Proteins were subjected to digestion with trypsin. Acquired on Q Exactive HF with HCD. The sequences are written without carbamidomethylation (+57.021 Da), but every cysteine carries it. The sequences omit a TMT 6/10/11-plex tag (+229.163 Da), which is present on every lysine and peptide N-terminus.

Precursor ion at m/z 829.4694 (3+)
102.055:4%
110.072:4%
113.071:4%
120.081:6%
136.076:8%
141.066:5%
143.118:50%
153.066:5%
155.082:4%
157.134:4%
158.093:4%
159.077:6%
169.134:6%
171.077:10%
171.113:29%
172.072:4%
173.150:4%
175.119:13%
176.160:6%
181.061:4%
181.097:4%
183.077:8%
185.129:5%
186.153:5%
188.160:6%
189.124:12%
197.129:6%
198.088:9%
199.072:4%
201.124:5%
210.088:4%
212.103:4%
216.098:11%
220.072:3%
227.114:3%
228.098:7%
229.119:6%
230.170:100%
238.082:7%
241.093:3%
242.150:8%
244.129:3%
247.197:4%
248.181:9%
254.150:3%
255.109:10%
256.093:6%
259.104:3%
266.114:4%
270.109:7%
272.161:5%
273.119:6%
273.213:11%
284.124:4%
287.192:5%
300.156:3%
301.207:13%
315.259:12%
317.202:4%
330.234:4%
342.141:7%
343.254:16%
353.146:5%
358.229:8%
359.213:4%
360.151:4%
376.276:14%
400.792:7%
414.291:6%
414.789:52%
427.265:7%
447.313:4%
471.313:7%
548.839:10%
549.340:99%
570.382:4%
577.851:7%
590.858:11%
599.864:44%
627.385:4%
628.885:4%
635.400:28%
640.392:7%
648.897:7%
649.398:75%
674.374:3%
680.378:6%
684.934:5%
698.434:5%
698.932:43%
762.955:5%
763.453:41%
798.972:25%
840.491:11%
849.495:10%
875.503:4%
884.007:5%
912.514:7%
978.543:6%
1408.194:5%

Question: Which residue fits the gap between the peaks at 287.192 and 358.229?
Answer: With a residue mass of 71.037, alanine (A) matches the gap of 71.037.

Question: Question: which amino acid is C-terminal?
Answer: Residue: alanine (A).

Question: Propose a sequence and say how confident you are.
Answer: GALKPGDTVVEATSGNTGIAVA (prob. 99%)

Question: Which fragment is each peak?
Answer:
- y2, 189.12
- b1, 287.19
- b2, 358.23
- b3, 471.31
- b4 2+, 414.79
- b7 2+, 549.34
- b8 2+, 599.86
- b9 2+, 649.40
- b10 2+, 698.93
- b11 2+, 763.45
- b12 2+, 798.97
- b13 2+, 849.50
- b16 2+, 978.54
- y2-H2O, 171.11
- y3-H2O, 242.15
- b8-H2O 2+, 590.86
- b9-H2O 2+, 640.39
- b13-H2O 2+, 840.49
- b14-H2O 2+, 884.01
- b15-H2O 2+, 912.51
- a2, 330.23
- TG-H2O internal, 141.07
- PG internal, 155.08
- AL-CO internal, 157.13
- TG internal, 159.08
- GN internal, 172.07
- AL internal, 185.13
- NT-H2O internal, 198.09
- TV internal, 201.12
- NT internal, 216.10
- VE internal, 229.12
- SGN-H2O internal, 241.09
- TGI-H2O internal, 254.15
- GNT-H2O internal, 255.11
- SGN internal, 259.10
- PGD internal, 270.11
- TGI internal, 272.16
- GNT internal, 273.12
- VEA internal, 300.16
- TSGN internal, 360.15
- Imm-E, 102.06
- intact tag, 230.17

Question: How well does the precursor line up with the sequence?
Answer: The error is +2.8 ppm relative to the theoretical m/z of 829.4671.

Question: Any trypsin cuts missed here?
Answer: No.